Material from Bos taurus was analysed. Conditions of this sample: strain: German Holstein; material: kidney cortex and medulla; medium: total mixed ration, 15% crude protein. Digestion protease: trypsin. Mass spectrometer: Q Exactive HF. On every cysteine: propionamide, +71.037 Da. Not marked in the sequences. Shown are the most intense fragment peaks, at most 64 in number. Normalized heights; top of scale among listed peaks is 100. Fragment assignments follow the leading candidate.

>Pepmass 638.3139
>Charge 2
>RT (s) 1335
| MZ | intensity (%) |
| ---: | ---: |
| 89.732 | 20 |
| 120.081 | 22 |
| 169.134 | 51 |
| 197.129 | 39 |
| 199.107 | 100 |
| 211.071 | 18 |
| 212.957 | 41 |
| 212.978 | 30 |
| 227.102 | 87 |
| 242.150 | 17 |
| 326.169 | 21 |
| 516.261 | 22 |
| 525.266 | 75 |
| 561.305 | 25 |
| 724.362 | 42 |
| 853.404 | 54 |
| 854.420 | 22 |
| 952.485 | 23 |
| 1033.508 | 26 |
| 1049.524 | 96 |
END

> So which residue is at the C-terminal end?
That is lysine (K).

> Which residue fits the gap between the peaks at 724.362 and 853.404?
With a residue mass of 129.043, glutamate (E) matches the gap of 129.042.

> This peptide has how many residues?
Length: 11 residues.

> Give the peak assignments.
y6 at 724.362 | y7 at 853.404 | y9 at 1049.524 | y9^2 at 525.266 | b2 at 227.102 | y9-H2O^2 at 516.261 | a2 at 199.107 | internal-PV-CO at 169.134 | internal-PV at 197.129 | internal-EPV at 326.169

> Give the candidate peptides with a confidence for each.
PEPVEYGQTQK
Reliability: almost certain, 99%
Close rivals: none close

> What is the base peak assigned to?
m/z 199.107 is a2: the first 2 residues (PE), charge 1+, minus CO.

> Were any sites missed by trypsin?
None.

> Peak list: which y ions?
y6, y7 and y9.

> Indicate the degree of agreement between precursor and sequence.
Taking 638.3144 as the calculated m/z, the error equals -0.8 ppm.